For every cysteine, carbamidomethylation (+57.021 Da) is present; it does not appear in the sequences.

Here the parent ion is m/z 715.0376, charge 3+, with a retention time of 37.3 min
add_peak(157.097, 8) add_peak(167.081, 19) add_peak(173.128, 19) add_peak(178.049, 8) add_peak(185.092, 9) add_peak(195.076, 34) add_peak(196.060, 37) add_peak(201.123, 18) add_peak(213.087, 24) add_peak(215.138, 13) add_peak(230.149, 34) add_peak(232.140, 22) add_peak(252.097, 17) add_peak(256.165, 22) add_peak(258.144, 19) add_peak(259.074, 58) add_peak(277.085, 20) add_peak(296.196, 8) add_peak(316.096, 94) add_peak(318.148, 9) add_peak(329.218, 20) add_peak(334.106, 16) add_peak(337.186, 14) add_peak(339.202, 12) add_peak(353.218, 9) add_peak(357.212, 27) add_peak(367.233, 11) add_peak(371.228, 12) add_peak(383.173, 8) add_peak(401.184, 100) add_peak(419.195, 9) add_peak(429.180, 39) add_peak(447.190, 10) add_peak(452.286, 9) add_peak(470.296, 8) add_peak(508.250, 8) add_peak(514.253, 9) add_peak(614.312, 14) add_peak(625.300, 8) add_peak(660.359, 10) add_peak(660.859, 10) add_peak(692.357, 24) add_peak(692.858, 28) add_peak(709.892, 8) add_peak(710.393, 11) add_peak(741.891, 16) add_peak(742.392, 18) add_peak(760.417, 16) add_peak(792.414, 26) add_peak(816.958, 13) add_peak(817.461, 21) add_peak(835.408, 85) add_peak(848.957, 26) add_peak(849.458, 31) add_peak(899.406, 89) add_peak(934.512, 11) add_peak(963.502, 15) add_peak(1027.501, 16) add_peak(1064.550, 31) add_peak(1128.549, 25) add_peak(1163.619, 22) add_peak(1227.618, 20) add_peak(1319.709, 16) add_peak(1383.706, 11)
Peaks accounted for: {"b2-CH4SO": 213.09, "y2": 232.14, "VGV internal": 256.17, "TVG internal": 258.14, "b2-H2O": 259.07, "b2": 277.09, "b3-H2O": 316.10, "M(+15.99)GI internal": 318.15, "VTK internal": 329.22, "b3": 334.11, "TVGV internal": 357.21, "LTVG internal": 371.23, "a4": 419.20, "b4-H2O": 429.18, "b4": 447.19, "y4": 508.25, "y8^2": 514.25, "y10^2": 614.31, "y12-CH4SO^2": 660.36, "y12-CH4SO^2 iso1": 660.86, "y12^2": 692.36, "y12^2 iso1": 692.86, "y13-CH4SO^2": 709.89, "y13-CH4SO^2 iso1": 710.39, "y13^2": 741.89, "y13^2 iso1": 742.39, "y14-CH4SO^2": 760.42, "y14^2": 792.41, "y15-CH4SO^2": 816.96, "y15-CH4SO^2 iso1": 817.46, "y7-CH4SO": 835.41, "y15^2": 848.96, "y15^2 iso1": 849.46, "y7": 899.41, "y8-CH4SO": 963.50, "y8": 1027.50, "y9-CH4SO": 1064.55, "y9": 1128.55, "y10-CH4SO": 1163.62, "y10": 1227.62, "y12-CH4SO": 1319.71, "y12": 1383.71}
Best candidate: EM(+15.99)GILTVGVVTKPFM(+15.99)FEGR - confident
Monoisotopic mass: 2142.0853 Da; Error: +2.6 ppm; Explained intensity: 71%; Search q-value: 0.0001; Source protein: Cell division protein FtsZ (ftsZ, A3DCK4); Location: 135-153; Protein's organism: Acetivibrio thermocellus; Order not shown by the fragments: E1-M2, G8-V9, P13-M15, F16-E17, G18-R19

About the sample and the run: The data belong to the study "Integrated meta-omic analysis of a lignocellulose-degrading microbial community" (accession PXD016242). Experimental condition: organism: SEM1b microbial consortium (Ruminiclostridium thermocellum, Coprothermobacter proteolyticus, Methanothermobacter thermautotrophicus and others); material: cells from culture; medium: spruce cellulose medium; time: 13 h. Protease for the digest: trypsin. MS/MS on Q Exactive, fragmentation by HCD.